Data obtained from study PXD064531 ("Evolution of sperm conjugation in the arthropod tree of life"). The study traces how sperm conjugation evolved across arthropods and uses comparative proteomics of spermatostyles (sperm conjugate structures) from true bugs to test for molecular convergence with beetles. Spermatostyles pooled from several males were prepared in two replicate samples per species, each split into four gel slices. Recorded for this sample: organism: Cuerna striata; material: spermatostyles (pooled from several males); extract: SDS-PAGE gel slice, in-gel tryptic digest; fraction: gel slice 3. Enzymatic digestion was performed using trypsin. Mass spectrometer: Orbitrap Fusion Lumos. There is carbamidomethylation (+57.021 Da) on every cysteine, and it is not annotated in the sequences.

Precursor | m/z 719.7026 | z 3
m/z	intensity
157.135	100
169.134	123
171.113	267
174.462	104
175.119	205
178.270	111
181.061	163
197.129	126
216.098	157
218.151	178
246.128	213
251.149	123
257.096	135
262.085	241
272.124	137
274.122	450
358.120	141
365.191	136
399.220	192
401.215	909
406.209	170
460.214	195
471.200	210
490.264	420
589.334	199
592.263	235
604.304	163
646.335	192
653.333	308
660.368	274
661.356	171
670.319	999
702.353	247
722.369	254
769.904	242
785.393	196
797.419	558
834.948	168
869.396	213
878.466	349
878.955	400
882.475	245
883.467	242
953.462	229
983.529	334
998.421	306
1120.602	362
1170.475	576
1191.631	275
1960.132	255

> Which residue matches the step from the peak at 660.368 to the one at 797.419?
The observed gap, 137.051, agrees with the residue mass of histidine (H), 137.059.

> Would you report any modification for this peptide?
Negative.

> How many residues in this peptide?
It has 20 residues.

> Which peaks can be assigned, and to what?
218.15 = y2 +AK, 490.26 = y5 +SNA, 589.33 = y6 +V, 660.37 = y7 +A, 797.42 = y8 +H, 399.22 = y8++, 983.53 = y10 +SV, 1120.60 = y11 +H, 1191.63 = y12 +A, 653.33 = y13++ +N, 834.95 = y16++ +ILH, 878.47 = y17++ +S, 274.12 = b2 +LC, 769.90 = y15-NH3++, 471.20 = b4-H2O, 246.13 = a2, 365.19 = int. LHN

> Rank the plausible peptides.
- LCQSILHNAHSVHAVSNAAK, 0.99

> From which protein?
L-lactate dehydrogenase (g.36672, A0A1B6GJH6, Cuerna arida), residues 278 to 297 (not unique: other genes encoding it, 2).

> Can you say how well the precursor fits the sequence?
Computed m/z 719.7042, giving -2.3 ppm error.